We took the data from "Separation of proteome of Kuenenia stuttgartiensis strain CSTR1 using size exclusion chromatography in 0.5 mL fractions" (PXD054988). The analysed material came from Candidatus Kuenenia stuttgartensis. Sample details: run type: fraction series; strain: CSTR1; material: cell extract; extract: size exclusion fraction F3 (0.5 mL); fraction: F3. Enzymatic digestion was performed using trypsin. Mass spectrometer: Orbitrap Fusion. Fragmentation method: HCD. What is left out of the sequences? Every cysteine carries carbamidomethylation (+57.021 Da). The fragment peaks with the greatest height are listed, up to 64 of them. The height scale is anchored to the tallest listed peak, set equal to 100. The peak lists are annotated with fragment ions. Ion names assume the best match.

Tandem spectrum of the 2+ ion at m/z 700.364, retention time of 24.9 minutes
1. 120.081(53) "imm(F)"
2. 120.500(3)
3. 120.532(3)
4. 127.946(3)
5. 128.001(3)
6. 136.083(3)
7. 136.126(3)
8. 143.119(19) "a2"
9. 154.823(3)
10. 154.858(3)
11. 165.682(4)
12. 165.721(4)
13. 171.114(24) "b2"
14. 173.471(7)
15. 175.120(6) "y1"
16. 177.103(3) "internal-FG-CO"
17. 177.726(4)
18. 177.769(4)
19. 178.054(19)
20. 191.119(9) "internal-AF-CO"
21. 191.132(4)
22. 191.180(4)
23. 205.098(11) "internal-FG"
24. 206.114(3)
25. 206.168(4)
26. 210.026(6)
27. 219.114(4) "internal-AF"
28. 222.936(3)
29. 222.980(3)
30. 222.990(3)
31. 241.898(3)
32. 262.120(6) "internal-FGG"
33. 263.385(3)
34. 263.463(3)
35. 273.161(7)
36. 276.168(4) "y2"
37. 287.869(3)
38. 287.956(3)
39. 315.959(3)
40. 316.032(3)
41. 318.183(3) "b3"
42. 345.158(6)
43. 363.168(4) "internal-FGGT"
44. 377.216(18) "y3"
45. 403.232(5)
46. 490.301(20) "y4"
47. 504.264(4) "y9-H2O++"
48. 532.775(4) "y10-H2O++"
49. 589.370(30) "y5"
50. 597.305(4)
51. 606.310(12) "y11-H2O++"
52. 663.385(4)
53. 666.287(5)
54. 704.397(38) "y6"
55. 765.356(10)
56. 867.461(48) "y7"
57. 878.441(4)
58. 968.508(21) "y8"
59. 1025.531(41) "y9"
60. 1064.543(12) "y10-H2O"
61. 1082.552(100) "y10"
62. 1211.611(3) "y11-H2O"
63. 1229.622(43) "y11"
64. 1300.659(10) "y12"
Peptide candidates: {"VAFGGTYDVITTR": 0.99}
Chemical formula: C63H98N16O20
Theoretical neutral mass: 1398.7143 Da
Intensity explained: 77%
Protein: Putative undeca heme containing cytochrome c protein (torC, Q1Q0V4)
Residues: 268-280
Measured neutral mass: 1398.713 Da
Specificity: one end was not made by the enzyme